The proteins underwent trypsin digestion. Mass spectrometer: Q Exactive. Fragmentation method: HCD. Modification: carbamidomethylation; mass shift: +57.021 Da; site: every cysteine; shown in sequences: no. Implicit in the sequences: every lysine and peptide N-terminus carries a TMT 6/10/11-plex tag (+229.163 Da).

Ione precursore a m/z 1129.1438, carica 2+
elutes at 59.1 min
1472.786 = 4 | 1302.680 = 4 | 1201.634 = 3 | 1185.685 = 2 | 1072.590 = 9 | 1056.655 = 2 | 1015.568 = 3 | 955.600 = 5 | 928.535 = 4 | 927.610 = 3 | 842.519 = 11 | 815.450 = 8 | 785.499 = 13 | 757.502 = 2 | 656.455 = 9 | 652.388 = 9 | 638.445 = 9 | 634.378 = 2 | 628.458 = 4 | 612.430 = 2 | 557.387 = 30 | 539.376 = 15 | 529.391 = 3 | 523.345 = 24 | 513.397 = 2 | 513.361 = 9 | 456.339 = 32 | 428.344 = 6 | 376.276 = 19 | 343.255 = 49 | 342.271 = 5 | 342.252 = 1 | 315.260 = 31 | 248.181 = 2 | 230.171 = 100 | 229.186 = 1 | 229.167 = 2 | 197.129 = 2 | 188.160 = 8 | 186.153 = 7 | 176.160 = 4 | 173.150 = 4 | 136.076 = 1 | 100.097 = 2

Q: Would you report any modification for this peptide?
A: No.

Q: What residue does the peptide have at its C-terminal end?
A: K (lysine).

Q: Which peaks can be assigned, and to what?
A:
- imm(Y), 136.08
- tag ion, 230.17
- a1, 315.26
- b1, 343.26
- y1, 376.28
- a2, 428.34
- b2, 456.34
- y2, 523.35
- a3, 529.39
- b3-H2O, 539.38
- b3, 557.39
- a4, 628.46
- y3-H2O, 634.38
- b4-H2O, 638.45
- y3, 652.39
- b4, 656.46
- a5, 757.50
- b5, 785.50
- y4, 815.45
- b6, 842.52
- a7, 927.61
- y5, 928.54
- b7, 955.60
- y6, 1015.57
- b8, 1056.66
- y7, 1072.59
- b9, 1185.69
- y8, 1201.63
- y9, 1302.68
- y11, 1472.79

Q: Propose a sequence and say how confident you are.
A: ILTVEGLTEGSLYEFK, high

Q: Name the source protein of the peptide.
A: Myomesin 2 (Myom2, Q14BI5), residues 769 to 784.

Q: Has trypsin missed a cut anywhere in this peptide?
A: No missed cleavages.

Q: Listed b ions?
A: b1, b2, b3, b4, b5, b6, b7, b8 and b9.

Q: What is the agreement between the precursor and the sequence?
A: The theoretical m/z is 1129.1402, which gives an error of +3.2 ppm.